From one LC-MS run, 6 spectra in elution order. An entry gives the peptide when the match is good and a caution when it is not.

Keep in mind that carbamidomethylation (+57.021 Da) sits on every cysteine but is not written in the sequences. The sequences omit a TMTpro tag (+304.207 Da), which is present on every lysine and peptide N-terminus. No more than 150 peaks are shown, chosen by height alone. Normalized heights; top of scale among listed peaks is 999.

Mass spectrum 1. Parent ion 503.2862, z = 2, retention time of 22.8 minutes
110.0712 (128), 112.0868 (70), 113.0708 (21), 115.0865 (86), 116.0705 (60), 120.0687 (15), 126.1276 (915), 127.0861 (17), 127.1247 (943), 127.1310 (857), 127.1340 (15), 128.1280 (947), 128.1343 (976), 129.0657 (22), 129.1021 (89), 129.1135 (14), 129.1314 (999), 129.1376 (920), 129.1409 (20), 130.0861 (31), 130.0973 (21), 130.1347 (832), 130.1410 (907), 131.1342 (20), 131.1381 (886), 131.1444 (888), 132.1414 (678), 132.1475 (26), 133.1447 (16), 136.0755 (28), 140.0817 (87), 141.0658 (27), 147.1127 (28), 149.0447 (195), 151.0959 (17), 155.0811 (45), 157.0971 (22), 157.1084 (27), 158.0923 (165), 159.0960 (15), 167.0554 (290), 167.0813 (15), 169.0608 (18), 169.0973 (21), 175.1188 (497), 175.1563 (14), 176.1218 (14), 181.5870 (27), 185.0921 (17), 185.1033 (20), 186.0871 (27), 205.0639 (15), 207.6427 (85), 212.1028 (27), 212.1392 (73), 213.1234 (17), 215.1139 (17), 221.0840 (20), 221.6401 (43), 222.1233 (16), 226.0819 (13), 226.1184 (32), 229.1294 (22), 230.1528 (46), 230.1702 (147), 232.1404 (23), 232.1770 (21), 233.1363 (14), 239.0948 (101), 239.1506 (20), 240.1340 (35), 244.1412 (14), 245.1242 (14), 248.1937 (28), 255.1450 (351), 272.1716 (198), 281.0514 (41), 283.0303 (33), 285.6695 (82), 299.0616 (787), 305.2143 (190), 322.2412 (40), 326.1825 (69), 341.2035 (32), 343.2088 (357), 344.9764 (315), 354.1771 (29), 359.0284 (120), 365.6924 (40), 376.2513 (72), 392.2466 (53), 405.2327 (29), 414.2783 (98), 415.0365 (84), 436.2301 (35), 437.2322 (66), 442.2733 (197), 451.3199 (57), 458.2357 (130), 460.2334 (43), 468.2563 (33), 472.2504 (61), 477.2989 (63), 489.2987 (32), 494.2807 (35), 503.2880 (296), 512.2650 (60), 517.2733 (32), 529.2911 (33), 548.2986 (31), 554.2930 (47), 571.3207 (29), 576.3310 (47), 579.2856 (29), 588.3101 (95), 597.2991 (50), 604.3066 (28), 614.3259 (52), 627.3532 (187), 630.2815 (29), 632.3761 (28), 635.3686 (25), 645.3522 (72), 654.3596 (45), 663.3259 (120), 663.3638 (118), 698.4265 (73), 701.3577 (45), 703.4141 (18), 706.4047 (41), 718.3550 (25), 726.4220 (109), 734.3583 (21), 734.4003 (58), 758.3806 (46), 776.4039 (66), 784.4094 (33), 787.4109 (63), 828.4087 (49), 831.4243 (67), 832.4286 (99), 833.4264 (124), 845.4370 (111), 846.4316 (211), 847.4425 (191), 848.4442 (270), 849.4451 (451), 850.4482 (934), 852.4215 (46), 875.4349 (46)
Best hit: SPSSAPR (tentative, 45%); PSSSAPR (speculative, 30%)
Fragment ions (top candidate):
112.0868	imm(R-NH3)
126.1276	reporter ion
127.1247	reporter ion
127.1310	reporter ion
127.1340	reporter ion
128.1280	reporter ion
128.1343	reporter ion
129.1135	imm(R)
129.1314	reporter ion
129.1376	reporter ion
129.1409	reporter ion
130.1347	reporter ion
130.1410	reporter ion
131.1342	reporter ion
131.1381	reporter ion
131.1444	reporter ion
132.1414	reporter ion
132.1475	reporter ion
133.1447	reporter ion
157.1084	y1-H2O
158.0923	y1-NH3
159.0960	y1-NH3 isotope
175.1188	y1
176.1218	y1 isotope
255.1450	y2-NH3
272.1716	y2
305.2143	whole tag
326.1825	y3-NH3
343.2088	y3
392.2466	b1
489.2987	b2
494.2807	prec-H2O++
503.2880	prec++
517.2733	y5
576.3310	b3
597.2991	y6-NH3
614.3259	y6
635.3686	a4
645.3522	b4-H2O
663.3638	b4
706.4047	a5
734.4003	b5

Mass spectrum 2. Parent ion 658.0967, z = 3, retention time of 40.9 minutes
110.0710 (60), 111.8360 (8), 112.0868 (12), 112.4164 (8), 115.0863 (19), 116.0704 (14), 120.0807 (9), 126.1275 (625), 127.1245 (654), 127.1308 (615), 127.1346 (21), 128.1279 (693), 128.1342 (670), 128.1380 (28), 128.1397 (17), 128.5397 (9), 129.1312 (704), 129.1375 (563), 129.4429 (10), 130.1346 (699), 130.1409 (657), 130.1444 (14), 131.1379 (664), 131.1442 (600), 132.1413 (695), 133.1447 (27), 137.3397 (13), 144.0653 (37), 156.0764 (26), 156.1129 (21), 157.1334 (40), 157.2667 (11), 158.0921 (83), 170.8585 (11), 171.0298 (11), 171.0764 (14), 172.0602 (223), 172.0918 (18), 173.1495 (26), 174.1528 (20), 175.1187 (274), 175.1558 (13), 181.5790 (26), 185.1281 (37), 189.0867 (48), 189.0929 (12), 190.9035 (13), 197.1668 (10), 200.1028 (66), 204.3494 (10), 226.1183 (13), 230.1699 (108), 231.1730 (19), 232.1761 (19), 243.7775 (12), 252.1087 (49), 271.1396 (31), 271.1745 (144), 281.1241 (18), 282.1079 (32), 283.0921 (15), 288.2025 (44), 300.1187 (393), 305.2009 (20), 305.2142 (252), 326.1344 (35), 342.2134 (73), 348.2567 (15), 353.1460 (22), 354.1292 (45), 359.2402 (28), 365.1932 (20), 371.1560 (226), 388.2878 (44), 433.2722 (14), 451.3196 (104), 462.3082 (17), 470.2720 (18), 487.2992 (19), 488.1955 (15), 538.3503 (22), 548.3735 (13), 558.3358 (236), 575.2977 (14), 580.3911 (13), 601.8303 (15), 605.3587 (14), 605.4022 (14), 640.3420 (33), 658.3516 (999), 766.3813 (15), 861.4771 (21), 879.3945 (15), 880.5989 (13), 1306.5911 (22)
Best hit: not identified

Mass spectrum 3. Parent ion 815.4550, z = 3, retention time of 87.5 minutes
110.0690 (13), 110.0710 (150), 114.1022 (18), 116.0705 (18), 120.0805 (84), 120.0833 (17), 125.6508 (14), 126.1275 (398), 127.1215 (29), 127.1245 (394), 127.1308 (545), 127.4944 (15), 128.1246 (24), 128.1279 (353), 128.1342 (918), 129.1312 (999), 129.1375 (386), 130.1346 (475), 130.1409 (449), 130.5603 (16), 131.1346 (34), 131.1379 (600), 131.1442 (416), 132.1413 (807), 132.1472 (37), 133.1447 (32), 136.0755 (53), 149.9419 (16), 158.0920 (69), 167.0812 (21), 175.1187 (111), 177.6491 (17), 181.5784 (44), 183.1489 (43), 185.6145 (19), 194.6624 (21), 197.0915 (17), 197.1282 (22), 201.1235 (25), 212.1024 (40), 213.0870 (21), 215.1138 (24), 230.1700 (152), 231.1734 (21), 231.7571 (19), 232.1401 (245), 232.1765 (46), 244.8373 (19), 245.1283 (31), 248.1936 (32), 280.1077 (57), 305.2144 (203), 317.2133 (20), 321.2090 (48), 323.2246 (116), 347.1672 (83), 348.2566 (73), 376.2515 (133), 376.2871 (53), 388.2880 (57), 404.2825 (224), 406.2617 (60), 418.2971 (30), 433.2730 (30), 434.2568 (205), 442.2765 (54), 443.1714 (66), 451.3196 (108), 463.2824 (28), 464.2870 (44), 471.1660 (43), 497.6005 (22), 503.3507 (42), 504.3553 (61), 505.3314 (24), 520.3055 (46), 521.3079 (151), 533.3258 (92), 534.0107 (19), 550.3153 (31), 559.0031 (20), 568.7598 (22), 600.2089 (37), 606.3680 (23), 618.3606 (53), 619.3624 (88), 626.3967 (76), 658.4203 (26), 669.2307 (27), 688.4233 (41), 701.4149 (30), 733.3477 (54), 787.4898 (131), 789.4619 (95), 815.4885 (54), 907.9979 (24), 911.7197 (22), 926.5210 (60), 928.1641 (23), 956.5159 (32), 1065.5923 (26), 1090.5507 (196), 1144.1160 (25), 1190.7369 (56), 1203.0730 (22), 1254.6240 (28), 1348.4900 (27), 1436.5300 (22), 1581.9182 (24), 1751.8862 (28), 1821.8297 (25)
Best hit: unidentified

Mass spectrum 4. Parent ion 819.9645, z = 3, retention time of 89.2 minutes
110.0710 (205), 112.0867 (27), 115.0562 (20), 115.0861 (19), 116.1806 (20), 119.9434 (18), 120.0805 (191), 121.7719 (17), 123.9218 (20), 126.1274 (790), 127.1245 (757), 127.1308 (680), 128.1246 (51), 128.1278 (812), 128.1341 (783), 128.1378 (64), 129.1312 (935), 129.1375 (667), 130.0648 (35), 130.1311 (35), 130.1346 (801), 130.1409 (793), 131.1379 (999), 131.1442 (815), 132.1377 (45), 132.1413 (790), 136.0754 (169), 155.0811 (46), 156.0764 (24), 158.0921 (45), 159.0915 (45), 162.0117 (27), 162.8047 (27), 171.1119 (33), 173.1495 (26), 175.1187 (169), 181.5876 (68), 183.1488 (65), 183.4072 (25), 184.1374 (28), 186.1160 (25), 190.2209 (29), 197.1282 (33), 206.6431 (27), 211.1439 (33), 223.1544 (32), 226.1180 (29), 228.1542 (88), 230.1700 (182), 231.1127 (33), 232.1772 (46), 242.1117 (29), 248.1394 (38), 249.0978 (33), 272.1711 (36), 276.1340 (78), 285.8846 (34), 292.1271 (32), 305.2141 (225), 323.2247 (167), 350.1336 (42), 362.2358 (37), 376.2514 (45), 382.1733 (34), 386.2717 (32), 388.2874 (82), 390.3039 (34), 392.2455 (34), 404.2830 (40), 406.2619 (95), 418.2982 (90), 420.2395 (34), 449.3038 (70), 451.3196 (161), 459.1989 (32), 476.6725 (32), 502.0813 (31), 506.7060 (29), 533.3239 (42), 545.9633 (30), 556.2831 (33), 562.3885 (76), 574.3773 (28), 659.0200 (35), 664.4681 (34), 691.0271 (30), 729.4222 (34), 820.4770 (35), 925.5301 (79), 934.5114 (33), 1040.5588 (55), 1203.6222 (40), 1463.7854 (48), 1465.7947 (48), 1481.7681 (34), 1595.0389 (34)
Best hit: no peptide assigned

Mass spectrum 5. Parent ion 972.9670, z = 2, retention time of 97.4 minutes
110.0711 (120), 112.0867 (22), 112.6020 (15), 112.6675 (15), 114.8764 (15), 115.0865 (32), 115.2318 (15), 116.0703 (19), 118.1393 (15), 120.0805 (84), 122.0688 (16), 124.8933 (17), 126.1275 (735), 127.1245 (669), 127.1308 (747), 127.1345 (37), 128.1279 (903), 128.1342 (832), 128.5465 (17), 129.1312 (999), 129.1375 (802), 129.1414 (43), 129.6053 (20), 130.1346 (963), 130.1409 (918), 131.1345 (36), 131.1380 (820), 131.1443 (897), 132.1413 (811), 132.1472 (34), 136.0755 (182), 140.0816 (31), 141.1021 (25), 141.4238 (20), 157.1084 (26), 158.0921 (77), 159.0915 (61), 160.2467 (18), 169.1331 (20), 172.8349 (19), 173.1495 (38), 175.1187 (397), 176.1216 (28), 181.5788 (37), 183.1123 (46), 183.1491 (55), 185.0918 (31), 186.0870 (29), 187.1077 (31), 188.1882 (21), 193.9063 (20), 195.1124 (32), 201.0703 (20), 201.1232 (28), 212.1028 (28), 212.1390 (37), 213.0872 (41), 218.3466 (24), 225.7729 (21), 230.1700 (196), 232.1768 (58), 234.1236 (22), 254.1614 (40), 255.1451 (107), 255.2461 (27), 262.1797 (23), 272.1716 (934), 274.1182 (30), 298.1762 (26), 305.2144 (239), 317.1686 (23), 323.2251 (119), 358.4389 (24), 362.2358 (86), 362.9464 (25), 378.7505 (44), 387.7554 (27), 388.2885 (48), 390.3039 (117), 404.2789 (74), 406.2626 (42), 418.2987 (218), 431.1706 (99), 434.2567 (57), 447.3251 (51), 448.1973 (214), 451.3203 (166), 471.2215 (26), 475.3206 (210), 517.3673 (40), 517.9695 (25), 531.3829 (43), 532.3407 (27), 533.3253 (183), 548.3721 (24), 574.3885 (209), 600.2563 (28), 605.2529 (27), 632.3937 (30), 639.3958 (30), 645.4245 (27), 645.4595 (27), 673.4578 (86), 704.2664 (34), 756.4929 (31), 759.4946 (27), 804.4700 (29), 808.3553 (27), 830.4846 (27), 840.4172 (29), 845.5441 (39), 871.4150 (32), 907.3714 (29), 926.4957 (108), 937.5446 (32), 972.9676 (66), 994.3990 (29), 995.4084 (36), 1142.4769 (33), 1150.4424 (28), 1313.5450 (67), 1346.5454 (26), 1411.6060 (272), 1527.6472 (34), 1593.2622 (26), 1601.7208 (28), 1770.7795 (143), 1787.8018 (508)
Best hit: unidentified

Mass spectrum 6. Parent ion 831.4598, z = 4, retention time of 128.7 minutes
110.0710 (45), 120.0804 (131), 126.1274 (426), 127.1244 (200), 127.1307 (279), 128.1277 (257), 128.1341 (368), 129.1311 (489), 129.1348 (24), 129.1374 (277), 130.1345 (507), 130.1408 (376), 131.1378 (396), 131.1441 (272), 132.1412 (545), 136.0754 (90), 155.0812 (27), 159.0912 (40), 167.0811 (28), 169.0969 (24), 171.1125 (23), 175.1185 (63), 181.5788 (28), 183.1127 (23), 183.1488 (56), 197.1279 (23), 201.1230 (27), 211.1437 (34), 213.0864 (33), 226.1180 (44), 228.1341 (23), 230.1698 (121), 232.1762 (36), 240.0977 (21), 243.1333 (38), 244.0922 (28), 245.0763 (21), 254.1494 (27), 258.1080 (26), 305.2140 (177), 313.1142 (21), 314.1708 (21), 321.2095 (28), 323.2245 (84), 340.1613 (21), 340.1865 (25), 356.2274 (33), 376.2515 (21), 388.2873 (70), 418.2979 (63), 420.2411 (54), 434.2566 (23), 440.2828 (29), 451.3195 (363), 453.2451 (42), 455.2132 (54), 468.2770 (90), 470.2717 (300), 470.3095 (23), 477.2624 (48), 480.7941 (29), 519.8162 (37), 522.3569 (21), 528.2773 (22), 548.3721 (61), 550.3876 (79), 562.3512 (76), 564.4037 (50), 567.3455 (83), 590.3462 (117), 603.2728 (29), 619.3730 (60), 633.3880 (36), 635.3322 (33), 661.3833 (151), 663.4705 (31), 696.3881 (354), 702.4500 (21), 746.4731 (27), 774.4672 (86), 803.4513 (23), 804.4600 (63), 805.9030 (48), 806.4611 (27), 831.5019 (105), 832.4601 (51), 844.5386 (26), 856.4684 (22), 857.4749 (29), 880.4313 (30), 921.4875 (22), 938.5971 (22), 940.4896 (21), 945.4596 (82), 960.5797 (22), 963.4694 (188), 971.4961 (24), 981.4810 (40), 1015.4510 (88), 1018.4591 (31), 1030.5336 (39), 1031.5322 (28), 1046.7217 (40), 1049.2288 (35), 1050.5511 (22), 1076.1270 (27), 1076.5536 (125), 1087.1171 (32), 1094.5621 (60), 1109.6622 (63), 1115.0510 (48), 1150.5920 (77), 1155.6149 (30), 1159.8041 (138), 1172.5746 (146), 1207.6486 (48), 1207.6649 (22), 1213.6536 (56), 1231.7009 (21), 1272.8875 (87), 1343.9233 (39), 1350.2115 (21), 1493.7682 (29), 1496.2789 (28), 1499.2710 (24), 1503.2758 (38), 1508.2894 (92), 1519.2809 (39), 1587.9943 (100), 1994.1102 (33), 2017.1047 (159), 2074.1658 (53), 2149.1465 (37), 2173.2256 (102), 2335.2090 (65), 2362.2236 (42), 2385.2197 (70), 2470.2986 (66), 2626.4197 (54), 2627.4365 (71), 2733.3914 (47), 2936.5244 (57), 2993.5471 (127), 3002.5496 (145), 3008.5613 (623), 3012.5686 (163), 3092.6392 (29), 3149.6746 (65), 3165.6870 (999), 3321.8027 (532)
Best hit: unidentified

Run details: The sample was sourced from Mus musculus. Conditions of this sample: material: chondrocytes; extract: total protein (unenriched); fraction: 08. Protein cleavage by trypsin. The data come from Orbitrap Fusion Lumos.